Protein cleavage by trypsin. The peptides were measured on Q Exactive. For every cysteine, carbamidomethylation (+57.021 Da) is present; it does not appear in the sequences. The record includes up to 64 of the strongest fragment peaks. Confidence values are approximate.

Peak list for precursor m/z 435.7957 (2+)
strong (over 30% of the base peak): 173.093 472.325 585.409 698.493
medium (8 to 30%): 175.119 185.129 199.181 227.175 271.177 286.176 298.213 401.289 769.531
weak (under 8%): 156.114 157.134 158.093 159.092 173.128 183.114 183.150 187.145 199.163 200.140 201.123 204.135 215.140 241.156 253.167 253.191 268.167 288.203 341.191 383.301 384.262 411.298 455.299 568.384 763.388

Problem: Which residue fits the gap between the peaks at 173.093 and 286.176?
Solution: Gap 113.083: leucine or isoleucine (L/I), residue mass 113.084.

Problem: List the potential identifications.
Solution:
  TALLALLR 0.99

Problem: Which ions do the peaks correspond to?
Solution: {"y4": 472.33, "y5": 585.41, "y6": 698.49, "b2": 173.09, "y1": 175.12, "internal LL-CO": 199.18, "b3": 286.18, "y3": 401.29, "internal ALL": 298.21, "y2-NH3": 271.18, "internal LL": 227.18, "internal AL": 185.13, "y7": 769.53, "internal AL-CO": 157.13, "y2": 288.20, "y4-NH3": 455.30, "y1-NH3": 158.09, "y3-NH3": 384.26, "b3-H2O": 268.17, "internal LLAL": 411.30, "y5-NH3": 568.38}